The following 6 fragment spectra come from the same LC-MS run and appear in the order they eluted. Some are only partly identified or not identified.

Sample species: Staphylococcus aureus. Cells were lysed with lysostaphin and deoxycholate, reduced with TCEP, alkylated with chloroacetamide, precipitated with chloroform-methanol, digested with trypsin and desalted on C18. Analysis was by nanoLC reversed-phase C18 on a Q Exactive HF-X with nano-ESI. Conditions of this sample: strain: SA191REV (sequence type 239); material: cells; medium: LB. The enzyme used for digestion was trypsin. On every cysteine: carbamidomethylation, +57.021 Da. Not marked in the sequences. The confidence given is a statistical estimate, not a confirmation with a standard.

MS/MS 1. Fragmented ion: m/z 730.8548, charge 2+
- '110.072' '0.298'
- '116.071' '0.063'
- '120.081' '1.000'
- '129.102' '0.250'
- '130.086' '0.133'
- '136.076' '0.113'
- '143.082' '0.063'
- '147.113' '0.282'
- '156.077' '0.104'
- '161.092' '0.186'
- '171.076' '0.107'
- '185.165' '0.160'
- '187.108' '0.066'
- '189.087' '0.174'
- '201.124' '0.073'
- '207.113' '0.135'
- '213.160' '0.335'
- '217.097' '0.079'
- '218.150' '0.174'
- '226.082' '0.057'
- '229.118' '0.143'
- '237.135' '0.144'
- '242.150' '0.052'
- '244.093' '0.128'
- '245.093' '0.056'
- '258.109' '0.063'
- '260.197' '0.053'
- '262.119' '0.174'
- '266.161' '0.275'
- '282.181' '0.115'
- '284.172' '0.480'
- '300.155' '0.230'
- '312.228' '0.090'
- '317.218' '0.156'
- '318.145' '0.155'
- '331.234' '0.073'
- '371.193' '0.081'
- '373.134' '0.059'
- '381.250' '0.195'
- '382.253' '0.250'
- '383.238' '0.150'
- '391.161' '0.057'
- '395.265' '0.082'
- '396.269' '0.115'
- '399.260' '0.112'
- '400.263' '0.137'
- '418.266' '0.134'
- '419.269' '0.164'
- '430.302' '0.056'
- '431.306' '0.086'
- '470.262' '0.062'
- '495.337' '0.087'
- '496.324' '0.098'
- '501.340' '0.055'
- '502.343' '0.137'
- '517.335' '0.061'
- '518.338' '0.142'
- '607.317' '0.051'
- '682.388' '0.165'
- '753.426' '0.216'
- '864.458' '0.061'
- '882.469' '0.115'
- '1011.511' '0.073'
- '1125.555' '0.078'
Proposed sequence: TSFNEEAGEIVHK
Posterior probability: 0.99
What each peak is:
mz,ion
110.072,H immonium
120.081,F immonium
129.102,y1-H2O
130.086,y1-NH3
147.113,y1
161.092,a2
171.076,b2-H2O
185.165,int(IV-CO)
189.087,b2
213.160,int(IV)
226.082,int(NE-H2O)
237.135,int(VH)
244.093,int(NE)
258.109,int(EAG)
262.119,int(FN)
266.161,y2-H2O
284.172,y2
300.155,int(GEI)
318.145,b3-H2O
371.193,int(AGEI)
373.134,int(NEE)
383.238,y3
391.161,int(FNE)
496.324,y4
682.388,y6
753.426,y7
864.458,y8-H2O
882.469,y8
1011.511,y9
1125.555,y10

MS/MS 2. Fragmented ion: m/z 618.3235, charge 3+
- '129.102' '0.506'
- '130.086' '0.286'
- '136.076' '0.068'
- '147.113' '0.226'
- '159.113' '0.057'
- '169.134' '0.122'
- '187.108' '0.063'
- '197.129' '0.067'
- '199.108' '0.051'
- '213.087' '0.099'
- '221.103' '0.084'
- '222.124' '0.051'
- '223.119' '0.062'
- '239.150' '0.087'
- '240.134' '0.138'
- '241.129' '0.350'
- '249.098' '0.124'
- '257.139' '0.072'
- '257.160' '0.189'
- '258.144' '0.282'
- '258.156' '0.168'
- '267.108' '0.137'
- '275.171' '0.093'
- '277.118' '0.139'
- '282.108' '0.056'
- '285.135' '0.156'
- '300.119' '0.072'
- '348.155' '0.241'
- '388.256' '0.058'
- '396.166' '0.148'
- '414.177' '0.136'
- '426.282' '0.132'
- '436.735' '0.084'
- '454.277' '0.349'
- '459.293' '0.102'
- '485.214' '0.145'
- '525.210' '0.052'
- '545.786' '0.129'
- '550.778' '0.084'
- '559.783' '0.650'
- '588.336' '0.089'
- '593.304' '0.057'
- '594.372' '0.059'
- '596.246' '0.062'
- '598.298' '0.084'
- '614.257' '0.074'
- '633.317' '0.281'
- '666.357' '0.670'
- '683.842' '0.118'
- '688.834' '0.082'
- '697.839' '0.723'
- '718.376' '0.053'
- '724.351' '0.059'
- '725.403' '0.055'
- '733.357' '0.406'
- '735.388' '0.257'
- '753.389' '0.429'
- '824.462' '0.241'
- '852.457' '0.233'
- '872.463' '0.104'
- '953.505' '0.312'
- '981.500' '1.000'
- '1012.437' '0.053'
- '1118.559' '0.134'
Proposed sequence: TRPVPDSVEHFEALQK
Posterior probability: 0.99
What each peak is:
mz,ion
129.102,y1-H2O
130.086,y1-NH3
147.113,y1
159.113,int(SV-CO)
169.134,int(PV-CO)
187.108,int(SV)
197.129,int(PV)
213.087,int(PD)
241.129,b2-NH3
249.098,int(EH-H2O)
257.139,int(HF-CO)
257.160,y2-H2O
258.144,y2-NH3
258.156,b2
267.108,int(EH)
275.171,y2
277.118,int(FE)
282.108,int(PDS-H2O)
285.135,int(HF)
300.119,int(PDS)
348.155,int(FEA)
388.256,y3
396.166,int(EHF-H2O)
414.177,int(EHF)
426.282,a4
436.735,y7^2+
454.277,b4
459.293,y4
485.214,int(HFEA)
550.778,b10-H2O^2+
559.783,b10^2+
588.336,y5
633.317,b11^2+
666.357,b6
688.834,b12-H2O^2+
697.839,b12^2+
718.376,y6-NH3
724.351,b13-H2O^2+
733.357,b13^2+
753.389,b7
824.462,a8
852.457,b8
872.463,y7
953.505,a9
981.500,b9
1118.559,b10

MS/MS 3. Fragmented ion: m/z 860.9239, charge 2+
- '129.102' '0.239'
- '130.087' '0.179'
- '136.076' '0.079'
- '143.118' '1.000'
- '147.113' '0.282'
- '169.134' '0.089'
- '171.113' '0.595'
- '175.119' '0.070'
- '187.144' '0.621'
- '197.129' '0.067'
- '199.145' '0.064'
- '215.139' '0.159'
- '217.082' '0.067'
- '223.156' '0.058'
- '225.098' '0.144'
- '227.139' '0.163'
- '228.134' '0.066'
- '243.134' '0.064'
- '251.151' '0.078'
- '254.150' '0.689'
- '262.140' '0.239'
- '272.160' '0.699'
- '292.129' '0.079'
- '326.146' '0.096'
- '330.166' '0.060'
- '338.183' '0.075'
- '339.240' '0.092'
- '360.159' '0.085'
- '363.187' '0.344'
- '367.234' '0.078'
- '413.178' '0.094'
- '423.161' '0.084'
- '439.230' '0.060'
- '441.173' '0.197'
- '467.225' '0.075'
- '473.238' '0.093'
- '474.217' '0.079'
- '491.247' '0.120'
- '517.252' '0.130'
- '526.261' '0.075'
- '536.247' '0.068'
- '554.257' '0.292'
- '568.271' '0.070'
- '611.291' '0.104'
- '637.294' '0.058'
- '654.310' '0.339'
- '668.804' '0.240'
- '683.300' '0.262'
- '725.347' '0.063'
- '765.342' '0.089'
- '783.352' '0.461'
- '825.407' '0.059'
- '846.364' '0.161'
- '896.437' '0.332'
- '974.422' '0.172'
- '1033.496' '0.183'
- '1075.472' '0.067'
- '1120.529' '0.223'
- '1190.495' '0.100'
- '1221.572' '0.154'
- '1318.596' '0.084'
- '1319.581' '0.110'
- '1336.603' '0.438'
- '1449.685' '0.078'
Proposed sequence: GITIN[Deamidated]TSHIEYQTDK
Posterior probability: 0.99
What each peak is:
mz,ion
129.102,y1-H2O
130.087,y1-NH3
136.076,Y immonium
143.118,a2
147.113,y1
171.113,b2
187.144,int(IT-CO)
197.129,int(IT-H2O)
215.139,int(IT)
217.082,int(N[Deamidated]T)
223.156,int(HI-CO)
225.098,int(SH)
243.134,int(IE)
251.151,int(HI)
254.150,b3-H2O
262.140,y2
272.160,b3
292.129,int(YQ)
326.146,int(TSH)
330.166,int(TIN[Deamidated])
338.183,int(SHI)
363.187,y3
367.234,b4-H2O
439.230,int(TSHI)
441.173,int(N[Deamidated]TSH)
467.225,int(SHIE)
473.238,y4-H2O
474.217,y4-NH3
491.247,y4
517.252,y8^2+
611.291,y10^2+
654.310,y5
668.804,y11^2+
725.347,y12^2+
765.342,y6-H2O
783.352,y6
825.407,b8
896.437,y7
1033.496,y8
1120.529,y9
1221.572,y10
1318.596,y11-H2O
1319.581,y11-NH3
1336.603,y11
1449.685,y12

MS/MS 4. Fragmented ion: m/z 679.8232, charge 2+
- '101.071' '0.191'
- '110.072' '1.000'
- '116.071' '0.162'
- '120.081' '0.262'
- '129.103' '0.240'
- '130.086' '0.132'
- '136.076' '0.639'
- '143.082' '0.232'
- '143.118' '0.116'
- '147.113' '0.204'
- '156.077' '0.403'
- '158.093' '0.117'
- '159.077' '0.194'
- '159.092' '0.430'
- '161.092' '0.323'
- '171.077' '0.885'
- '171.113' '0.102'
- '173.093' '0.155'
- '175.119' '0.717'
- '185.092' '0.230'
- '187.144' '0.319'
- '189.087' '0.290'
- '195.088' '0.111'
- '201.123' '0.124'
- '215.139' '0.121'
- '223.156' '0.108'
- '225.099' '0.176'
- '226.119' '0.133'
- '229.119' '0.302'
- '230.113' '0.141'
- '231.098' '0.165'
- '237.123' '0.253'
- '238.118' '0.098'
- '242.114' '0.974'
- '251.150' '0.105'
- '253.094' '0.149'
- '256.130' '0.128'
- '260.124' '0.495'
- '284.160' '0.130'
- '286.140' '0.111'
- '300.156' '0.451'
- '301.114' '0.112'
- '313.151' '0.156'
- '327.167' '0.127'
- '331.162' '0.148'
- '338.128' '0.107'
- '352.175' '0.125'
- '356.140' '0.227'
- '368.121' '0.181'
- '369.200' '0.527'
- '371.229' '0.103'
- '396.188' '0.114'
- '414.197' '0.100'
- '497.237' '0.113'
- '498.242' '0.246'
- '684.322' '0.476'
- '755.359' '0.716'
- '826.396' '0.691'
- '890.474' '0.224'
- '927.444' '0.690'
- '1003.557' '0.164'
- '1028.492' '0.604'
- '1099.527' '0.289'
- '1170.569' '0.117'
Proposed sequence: TSAATTAAWEGHR
Posterior probability: 0.99
What each peak is:
mz,ion
110.072,H immonium
143.082,int(AA)
158.093,y1-NH3
159.077,int(SA)
159.092,W immonium
161.092,a2
171.077,b2-H2O
173.093,int(AT)
175.119,y1
189.087,b2
195.088,int(GH)
230.113,int(SAA)
242.114,b3-H2O
260.124,b3
313.151,b4-H2O
331.162,b4
352.175,y3-NH3
369.200,y3
414.197,b5-H2O
498.242,y4
684.322,y5
755.359,y6
826.396,y7
927.444,y8
1028.492,y9
1099.527,y10
1170.569,y11

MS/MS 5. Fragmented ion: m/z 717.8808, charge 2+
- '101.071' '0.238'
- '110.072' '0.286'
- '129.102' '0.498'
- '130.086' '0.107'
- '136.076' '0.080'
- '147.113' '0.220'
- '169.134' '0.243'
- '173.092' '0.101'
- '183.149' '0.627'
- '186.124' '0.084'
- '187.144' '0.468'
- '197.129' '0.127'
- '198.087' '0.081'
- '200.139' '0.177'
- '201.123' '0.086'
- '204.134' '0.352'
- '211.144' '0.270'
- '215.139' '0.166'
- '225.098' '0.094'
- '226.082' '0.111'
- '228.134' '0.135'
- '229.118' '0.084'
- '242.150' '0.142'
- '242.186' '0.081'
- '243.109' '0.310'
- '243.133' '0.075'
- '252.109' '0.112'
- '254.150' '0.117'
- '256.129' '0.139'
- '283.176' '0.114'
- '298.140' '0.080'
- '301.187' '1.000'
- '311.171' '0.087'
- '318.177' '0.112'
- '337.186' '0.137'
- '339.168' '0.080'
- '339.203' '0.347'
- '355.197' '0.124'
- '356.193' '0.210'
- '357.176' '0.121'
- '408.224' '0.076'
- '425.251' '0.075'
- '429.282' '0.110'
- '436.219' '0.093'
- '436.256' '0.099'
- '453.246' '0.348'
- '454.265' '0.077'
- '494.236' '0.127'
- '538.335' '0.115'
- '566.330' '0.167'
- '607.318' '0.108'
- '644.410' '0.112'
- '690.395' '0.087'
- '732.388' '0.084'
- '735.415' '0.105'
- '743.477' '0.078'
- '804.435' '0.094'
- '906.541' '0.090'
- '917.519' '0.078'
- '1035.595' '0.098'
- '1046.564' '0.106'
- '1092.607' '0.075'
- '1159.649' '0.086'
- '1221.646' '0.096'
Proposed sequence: SSVESVITALENGK selected as M+1
Posterior probability: 0.35
Next best: SSVESVIATLENGK selected as M+1, 0.30
What each peak is (first sequence):
mz,ion
129.102,y1-H2O
130.086,y1-NH3
147.113,y1
186.124,y2-H2O
204.134,y2
256.129,b3-H2O
318.177,y3
732.388,y7

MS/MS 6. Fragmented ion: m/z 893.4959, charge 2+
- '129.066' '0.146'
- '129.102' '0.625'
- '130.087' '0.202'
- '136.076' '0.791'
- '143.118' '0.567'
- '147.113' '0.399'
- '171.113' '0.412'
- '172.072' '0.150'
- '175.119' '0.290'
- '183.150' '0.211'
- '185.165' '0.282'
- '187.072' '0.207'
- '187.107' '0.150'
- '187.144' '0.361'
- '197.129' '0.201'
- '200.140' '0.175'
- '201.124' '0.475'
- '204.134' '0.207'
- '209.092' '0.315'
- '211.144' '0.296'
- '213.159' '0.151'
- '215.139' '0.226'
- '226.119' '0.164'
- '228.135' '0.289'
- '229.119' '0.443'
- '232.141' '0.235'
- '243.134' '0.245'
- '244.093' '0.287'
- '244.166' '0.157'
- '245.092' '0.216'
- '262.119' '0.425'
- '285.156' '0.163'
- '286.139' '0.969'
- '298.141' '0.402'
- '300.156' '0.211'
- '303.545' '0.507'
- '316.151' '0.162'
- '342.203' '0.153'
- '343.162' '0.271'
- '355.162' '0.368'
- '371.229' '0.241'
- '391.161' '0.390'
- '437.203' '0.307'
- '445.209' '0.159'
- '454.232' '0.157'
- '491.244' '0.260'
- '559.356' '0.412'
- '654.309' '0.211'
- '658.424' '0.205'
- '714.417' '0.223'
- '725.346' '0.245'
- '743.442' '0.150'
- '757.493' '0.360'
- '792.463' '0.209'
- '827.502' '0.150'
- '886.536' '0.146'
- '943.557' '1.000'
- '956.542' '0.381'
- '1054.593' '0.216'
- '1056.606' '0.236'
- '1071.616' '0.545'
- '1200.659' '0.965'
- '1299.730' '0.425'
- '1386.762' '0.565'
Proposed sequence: GIDLSVEQGEVVTLIGR selected as M+1
Posterior probability: 0.99
What each peak is:
mz,ion
143.118,a2
171.113,b2
175.119,y1
232.141,y2
286.139,b3
298.141,int(DLS-H2O)
316.151,int(DLS)
342.203,int(IDL)
559.356,y5
658.424,y6
757.493,y7
886.536,y8
943.557,y9
1054.593,y10-NH3
1071.616,y10
1200.659,y11
1299.730,y12
1386.762,y13